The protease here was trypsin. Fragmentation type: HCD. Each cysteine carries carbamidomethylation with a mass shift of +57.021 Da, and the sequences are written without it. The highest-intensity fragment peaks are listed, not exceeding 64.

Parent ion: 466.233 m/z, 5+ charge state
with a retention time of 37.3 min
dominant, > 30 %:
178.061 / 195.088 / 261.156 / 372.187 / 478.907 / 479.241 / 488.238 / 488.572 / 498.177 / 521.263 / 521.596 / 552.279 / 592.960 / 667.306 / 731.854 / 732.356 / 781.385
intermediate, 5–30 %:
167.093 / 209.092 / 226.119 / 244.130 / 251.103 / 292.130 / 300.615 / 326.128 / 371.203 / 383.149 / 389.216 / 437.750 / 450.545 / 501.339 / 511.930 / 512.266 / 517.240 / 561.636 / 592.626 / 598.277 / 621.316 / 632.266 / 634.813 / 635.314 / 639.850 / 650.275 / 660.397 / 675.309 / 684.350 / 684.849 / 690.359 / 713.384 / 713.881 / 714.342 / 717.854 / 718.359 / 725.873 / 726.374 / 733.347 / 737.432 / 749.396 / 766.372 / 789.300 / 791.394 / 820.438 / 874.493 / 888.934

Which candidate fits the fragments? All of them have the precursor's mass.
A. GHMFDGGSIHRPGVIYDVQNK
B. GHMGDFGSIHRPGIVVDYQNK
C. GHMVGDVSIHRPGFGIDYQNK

Option: B; peptide: GHMGDFGSIHRPGIVVDYQNK. In terms of matched b and y ions, the counts are 13 for A, 20 for B and 9 for C.

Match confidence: 99%
Matched peaks:
| m/z | ion |
|---|---|
| 167.093 | a2 |
| 195.088 | b2 |
| 244.130 | y2-NH3 |
| 261.156 | y2 |
| 292.130 | int. YQ |
| 326.128 | b3 |
| 371.203 | y3-H2O |
| 372.187 | y3-NH3 |
| 383.149 | b4 |
| 389.216 | y3 |
| 450.545 | b13+++ |
| 488.238 | b14+++ |
| 488.572 | b14+++ M+1 |
| 498.177 | b5 |
| 521.263 | b15+++ |
| 521.596 | b15+++ M+1 |
| 552.279 | y4 |
| 561.636 | y15+++ |
| 592.626 | b17+++ |
| 592.960 | b17+++ M+1 |
| 598.277 | b11++ |
| 650.275 | y5-NH3 |
| 667.306 | y5 |
| 675.309 | b13++ |
| 713.384 | y12++ |
| 713.881 | y12++ M+1 |
| 731.854 | b14++ |
| 732.356 | b14++ M+1 |
| 766.372 | y6 |
| 781.385 | b15++ |
| 789.300 | b8 |